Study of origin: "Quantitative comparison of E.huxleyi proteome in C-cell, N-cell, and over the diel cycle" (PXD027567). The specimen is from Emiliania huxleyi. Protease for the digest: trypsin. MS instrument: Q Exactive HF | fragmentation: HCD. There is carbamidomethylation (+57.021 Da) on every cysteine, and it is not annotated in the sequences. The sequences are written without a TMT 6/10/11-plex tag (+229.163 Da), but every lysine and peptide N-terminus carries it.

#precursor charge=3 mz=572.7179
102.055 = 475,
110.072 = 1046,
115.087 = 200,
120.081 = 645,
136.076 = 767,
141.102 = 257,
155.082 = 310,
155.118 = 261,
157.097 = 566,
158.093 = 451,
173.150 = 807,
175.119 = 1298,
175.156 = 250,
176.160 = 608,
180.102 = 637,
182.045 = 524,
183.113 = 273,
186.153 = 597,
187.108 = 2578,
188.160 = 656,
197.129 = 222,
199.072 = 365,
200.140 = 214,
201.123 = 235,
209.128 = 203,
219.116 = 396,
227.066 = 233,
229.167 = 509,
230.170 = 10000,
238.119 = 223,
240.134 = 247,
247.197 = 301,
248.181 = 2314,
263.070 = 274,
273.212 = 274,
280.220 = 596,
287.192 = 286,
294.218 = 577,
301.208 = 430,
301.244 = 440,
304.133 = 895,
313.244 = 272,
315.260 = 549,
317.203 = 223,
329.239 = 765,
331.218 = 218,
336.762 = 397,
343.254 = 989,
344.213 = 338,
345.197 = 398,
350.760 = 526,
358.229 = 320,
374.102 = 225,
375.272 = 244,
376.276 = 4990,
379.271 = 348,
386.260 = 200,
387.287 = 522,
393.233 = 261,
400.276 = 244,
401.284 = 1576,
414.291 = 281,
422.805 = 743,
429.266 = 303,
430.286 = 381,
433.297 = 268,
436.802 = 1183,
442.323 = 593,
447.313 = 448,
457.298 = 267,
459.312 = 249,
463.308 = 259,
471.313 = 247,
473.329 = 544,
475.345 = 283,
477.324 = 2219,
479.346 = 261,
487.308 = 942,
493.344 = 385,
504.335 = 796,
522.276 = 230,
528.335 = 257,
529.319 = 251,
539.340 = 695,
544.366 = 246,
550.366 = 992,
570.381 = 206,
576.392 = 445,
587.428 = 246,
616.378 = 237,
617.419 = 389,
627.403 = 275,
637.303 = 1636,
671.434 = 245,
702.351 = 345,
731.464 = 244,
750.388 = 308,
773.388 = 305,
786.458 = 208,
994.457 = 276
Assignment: KLTALNIQK
Confidence: 99%
Elemental formula: C70[13C]12H145N16[15N]3O19
Theoretical neutral mass: 1715.1278 Da
Mass error: +2.4 ppm
Cleavages seen: 8 of 8
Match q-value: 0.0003
Neutral mass: 1715.132 Da
Residues the ladder does not order: none
Labelled peaks: tag ion 230.170, b1++ 294.218, b2++ 350.760, y1 376.276, b3++ 401.284, b4++ 436.802, y2-NH3 487.308, b5++ 493.344, y2 504.335, b6++ 550.366, b1 587.428, y3 617.419, y4 731.464